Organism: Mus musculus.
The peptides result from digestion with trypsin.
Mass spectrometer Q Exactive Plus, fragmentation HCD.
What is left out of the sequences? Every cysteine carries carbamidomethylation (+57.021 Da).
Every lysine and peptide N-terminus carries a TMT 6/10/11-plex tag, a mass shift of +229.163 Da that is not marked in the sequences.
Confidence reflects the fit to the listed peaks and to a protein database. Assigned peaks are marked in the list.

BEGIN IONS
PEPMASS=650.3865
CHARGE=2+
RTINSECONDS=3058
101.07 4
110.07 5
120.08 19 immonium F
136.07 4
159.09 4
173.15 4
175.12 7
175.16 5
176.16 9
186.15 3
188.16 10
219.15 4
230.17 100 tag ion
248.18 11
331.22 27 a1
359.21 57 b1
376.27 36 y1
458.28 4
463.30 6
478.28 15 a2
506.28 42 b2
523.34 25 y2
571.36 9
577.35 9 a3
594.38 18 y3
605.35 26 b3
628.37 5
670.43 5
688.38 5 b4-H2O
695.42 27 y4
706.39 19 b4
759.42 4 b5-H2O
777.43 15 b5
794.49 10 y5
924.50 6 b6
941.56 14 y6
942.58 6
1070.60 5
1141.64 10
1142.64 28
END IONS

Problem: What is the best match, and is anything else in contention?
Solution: EFVTAFK
ID confidence: confident

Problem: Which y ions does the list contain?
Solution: y1, y2, y3, y4, y5 and y6.

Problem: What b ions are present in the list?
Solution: b1, b2, b3, b4, b5 and b6.